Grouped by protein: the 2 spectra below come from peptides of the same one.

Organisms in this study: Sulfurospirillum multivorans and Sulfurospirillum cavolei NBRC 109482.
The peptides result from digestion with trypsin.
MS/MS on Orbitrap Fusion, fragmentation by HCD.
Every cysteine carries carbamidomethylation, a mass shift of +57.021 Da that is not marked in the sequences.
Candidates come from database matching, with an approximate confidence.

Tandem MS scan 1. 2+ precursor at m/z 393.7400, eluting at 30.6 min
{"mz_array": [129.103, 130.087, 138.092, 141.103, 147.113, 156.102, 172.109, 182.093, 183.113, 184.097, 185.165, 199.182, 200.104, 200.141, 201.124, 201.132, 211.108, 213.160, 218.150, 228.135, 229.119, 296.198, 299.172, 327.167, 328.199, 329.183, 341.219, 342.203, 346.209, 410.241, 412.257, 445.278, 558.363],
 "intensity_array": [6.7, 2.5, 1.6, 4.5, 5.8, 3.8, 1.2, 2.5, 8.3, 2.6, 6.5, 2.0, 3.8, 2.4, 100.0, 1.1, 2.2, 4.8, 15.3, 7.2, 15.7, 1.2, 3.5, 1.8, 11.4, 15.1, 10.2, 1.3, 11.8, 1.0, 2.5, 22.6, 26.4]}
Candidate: DLLVQAK, confident
Fragment assignments: y1-H2O 129.10 | y1-NH3 130.09 | y1 147.11 | QA-CO internal 172.11 | LV-CO internal 185.17 | QA internal 200.10 | y2-H2O 200.14 | a2 201.12 | b2-H2O 211.11 | LV internal 213.16 | y2 218.15 | VQ internal 228.14 | b2 229.12 | VQA internal 299.17 | y3-H2O 328.20 | y3-NH3 329.18 | LVQ internal 341.22 | b3 342.20 | y3 346.21 | LVQA internal 412.26 | y4 445.28 | y5 558.36

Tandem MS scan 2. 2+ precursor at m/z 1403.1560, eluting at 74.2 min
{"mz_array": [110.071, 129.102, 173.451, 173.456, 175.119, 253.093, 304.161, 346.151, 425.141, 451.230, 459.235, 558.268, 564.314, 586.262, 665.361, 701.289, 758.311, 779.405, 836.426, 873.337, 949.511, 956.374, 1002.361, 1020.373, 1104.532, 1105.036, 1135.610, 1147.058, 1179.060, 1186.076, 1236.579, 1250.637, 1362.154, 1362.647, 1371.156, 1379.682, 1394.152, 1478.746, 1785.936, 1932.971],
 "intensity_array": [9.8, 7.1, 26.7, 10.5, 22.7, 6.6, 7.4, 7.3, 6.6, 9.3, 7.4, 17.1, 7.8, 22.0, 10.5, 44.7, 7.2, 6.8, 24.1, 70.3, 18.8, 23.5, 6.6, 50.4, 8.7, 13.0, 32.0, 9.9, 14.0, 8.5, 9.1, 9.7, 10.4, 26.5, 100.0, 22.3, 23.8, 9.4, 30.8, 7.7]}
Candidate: VSFDHDGDM[+15.9949]PPLVEDSVLGNTLFER, confident
Fragment assignments: imm. H 110.07 | y1 175.12 | DH internal 253.09 | y2 304.16 | DHDG internal 425.14 | y3 451.23 | a5 558.27 | y4 564.31 | b5 586.26 | y5 665.36 | b6 701.29 | b7 758.31 | y6 779.41 | y7 836.43 | b8 873.34 | y8 949.51 | b9-CH4SO 956.37 | b9-H2O 1002.36 | b9 1020.37 | y10 1135.61 | y21-CH4SO++ 1147.06 | y21++ 1179.06 | y22++ 1236.58 | y11 1250.64 | y12-NH3 1362.65 | p-CH4SO++ 1371.16 | y12 1379.68 | p-H2O++ 1394.15 | y13 1478.75 | y16 1785.94 | y17 1932.97

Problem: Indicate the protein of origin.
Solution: Hydrogenase-4 component I, small subunit (hyfI, A0AA86AN04, Sulfurospirillum multivorans).

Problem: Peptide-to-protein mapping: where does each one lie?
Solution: VSFDHDGDMPPLVEDSVLGNTLFER (162-186), DLLVQAK (187-193).

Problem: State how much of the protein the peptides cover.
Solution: 32 of the 274 residues, or 12%.